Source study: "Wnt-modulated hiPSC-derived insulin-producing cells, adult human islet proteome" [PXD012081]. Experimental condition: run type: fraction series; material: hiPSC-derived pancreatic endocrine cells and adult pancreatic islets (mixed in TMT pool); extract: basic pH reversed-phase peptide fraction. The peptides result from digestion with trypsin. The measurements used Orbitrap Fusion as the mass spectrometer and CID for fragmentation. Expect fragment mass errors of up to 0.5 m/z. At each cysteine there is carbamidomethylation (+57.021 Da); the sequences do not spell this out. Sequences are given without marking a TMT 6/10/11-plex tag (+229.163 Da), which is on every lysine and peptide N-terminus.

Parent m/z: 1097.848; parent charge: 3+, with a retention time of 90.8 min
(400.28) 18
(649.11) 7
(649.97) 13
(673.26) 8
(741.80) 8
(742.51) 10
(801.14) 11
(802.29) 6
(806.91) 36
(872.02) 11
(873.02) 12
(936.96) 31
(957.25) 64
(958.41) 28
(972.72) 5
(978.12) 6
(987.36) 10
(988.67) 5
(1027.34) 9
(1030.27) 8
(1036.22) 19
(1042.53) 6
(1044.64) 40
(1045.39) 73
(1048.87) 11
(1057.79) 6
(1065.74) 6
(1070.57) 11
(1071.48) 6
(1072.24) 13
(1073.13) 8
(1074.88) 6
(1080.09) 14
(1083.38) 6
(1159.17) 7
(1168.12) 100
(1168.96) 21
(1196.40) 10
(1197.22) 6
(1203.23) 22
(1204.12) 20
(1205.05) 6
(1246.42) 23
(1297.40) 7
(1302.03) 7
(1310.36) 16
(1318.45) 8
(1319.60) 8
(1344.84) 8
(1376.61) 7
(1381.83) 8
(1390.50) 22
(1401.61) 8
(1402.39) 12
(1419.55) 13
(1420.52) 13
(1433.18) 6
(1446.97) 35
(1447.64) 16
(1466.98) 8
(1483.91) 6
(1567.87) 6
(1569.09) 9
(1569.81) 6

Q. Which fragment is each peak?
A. 400.28 (y3+ +PQR), 673.26 (y5+ +CI), 801.14 (y6+ +Q), 957.25 (y8+ +GV), 1072.24 (y9+ +D), 1203.23 (y10+ +M), 1318.45 (y11+ +D), 1419.55 (y12+ +T), 1297.40 (b9+), 742.51 (b11++ +GE), 806.91 (b12++ +E), 936.96 (b14++ +ME), 987.36 (b15++ +T), 1045.39 (b16++ +D), 1168.12 (b18++ +MD), 1196.40 (b19++ +G), 1246.42 (b20++ +V), 1310.36 (b21++ +Q), 1390.50 (b22++ +C), 1446.97 (b23++ +I), 802.29 (y6+ iso1), 958.41 (y8+ iso1), 1073.13 (y9+ iso1), 1204.12 (y10+ iso1), 1319.60 (y11+ iso1), 1420.52 (y12+ iso1)

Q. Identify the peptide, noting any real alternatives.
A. IQRPNTTQEGEEMETDMDGVQCIPQR
Estimated confidence: firm

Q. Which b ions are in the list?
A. b9, b11, b12, b14, b15, b16, b18, b19, b20, b21, b22 and b23.

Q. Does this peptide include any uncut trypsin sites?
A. No missed cleavages.